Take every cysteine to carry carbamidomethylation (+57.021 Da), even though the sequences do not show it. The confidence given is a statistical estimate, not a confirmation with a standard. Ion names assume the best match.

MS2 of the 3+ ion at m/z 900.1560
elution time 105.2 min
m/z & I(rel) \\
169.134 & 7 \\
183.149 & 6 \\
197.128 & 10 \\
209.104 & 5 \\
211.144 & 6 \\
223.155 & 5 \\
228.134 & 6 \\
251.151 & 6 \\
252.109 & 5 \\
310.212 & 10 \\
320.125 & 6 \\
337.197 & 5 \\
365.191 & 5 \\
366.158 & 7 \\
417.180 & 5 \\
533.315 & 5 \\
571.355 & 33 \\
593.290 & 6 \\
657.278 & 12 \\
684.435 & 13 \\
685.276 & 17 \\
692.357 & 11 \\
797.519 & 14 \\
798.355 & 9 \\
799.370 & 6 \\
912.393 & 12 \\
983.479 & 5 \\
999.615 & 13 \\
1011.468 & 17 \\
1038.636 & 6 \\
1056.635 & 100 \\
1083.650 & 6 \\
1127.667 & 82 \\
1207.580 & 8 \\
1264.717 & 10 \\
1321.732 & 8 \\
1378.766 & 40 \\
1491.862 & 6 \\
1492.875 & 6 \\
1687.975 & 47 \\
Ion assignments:
571.355,y5
684.435,y6 +I
797.519,y7 +I
999.615,y9 +TT
1056.635,y10 +G
1127.667,y11 +A
1264.717,y12 +H
1321.732,y13 +G
1378.766,y14 +G
1491.862,y15 +I
1687.975,y17 +PV
320.125,b3 +GFD
417.180,b4 +P
685.276,b6 +MH
798.355,b7 +I
912.393,b8 +N
1011.468,b9 +V
1207.580,b11 +PV
1038.636,y10-H2O
657.278,a6
169.134,internal VP-CO
183.149,internal IP-CO
197.128,internal VP
209.104,internal HA
211.144,internal IP
223.155,internal HI-CO
228.134,internal IN
251.151,internal HI
252.109,internal GGH
310.212,internal PVI
365.191,internal HIN
366.158,internal PMH
1492.875,y15 isotope
Best candidate: GFDPMHINVPVIGGHAGTTIIPLVSR
Estimated probability: 99%
Chemical formula: C122H196N34O33S
Bonds covered: 16 of 25

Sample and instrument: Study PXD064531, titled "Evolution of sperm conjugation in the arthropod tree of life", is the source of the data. Experimental condition: organism: Cuerna striata; material: spermatostyles (pooled from several males); extract: SDS-PAGE gel slice, in-gel tryptic digest; fraction: gel slice 3. Digested with trypsin. Data acquired on Orbitrap Fusion Lumos.